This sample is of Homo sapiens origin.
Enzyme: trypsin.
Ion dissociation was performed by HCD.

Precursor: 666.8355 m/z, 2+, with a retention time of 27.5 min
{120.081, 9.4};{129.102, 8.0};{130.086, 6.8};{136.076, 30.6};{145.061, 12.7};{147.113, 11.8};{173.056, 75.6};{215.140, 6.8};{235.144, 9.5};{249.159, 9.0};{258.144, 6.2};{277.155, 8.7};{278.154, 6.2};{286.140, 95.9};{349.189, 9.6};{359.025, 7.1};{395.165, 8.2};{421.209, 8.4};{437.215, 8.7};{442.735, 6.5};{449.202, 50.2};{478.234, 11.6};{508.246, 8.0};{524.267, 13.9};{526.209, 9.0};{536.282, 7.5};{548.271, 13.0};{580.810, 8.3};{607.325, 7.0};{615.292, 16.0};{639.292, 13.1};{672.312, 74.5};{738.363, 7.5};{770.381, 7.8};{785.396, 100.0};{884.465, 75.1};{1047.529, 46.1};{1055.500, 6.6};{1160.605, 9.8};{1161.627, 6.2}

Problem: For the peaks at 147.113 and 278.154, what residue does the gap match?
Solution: The gap is 131.041, which matches methionine (M), residue mass 131.040.

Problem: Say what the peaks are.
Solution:
- y1+ +K, 147.113
- y2+ +M, 278.154
- y3+ +A, 349.189
- y4+ +E, 478.234
- y5+ +H, 615.292
- y6+ +G, 672.312
- y7+ +L, 785.396
- y8+ +V, 884.465
- y8++, 442.735
- y9+ +Y, 1047.529
- y9++, 524.267
- y10+ +L, 1160.605
- y10++, 580.810
- b1+ +(+43.01)-Q(+0.98), 173.056
- b2+ +L, 286.140
- b3+ +Y, 449.202
- b4+ +V, 548.271
- y1-H2O+, 129.102
- y1-NH3+, 130.086
- a1+, 145.061
- a2+, 258.144
- a3+, 421.209
- int. LY-CO, 249.159
- int. LY, 277.155
- int. GHEA, 395.165
- int. LGHE, 437.215
- imm. Y, 136.076

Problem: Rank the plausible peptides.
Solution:
1. (+43.01)-Q(+0.98)LYVLGHEAMK: 99%

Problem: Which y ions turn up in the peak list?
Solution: y1, y2, y3, y4, y5, y6, y7, y8, y9 and y10.

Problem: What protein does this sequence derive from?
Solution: Ubiquitin-like modifier-activating enzyme 1 (UBA1, P22314), residues 58 to 68.

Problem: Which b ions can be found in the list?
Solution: b1, b2, b3 and b4.

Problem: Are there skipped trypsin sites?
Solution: No site was missed.